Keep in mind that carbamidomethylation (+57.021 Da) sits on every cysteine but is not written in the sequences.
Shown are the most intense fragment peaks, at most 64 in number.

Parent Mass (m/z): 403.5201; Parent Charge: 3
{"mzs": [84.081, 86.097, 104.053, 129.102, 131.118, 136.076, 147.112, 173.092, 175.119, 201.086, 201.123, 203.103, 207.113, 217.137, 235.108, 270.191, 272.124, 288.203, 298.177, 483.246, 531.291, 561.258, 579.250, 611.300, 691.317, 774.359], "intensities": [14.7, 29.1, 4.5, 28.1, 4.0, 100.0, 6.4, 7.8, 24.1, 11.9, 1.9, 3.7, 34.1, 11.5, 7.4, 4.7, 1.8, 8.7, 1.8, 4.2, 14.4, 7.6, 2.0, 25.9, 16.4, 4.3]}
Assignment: YAEAYGANGHR, 99%
Chemical formula: C52H73N17O17
Precursor mass error: +1.2 ppm
Bond coverage: 5 of 10
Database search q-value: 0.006
Protein match: Acetolactate synthase (PP_1157, Q877U6)
Residues: 490-500
Species: Pseudomonas putida
Order taken from the database: Y1-A2, E3-A4, G6-A7, N8-H10
Explained peaks: 136.076 = imm(Y), 173.092 = int. AE-28, 175.119 = y1, 201.086 = int. AE, 207.113 = a2, 235.108 = b2, 272.124 = int. AEA, 483.246 = y4, 611.300 = y6, 774.359 = y7

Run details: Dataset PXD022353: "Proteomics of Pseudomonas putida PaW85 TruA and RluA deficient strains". The biological material was derived from Pseudomonas putida KT2440. Sample details: strain: PaW85 (KT2440 isogenic); material: whole cells; genotype: wild type; medium: M9 glucose + casamino acids; time: mid-log phase. Cleavage enzyme: trypsin. Instrument used: LTQ Orbitrap XL.